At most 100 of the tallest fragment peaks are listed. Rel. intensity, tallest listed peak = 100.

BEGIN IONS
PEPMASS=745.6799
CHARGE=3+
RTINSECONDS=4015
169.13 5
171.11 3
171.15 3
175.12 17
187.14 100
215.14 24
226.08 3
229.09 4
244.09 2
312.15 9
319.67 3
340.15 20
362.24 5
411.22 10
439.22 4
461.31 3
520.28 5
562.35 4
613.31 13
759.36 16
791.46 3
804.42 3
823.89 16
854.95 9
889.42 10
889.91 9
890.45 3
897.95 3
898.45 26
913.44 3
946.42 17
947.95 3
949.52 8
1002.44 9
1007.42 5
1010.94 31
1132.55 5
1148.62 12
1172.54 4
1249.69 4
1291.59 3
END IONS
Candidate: TIENMEYEGEHHASYLRR
Confidence in the match: strong, 90%
Alternative assignments: none found
Modifications: none; Chemical formula: C95H143N29O32S; Bonds covered: 7 of 17; Source protein: High-affinity glutamine permease (GNP1, P48813); Position in protein: 62-79
Explained peaks: 175.12 is y1, 187.14 is a2, 215.14 is b2, 226.08 is int. EN-H2O, 244.09 is int. EN, 520.28 is y8²⁺, 613.31 is y10²⁺, 759.36 is y12²⁺, 823.89 is y13²⁺, 946.42 is y15²⁺, 1002.44 is y16-NH3²⁺, 1010.94 is y16²⁺

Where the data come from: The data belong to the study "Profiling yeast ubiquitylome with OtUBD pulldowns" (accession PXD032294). The sample is from Saccharomyces cerevisiae. Experimental condition: material: whole cell lysate, affinity pulldown eluate; medium: YPD; time: mid-exponential phase. The protein sample was treated with trypsin for digestion. Measured on Q Exactive.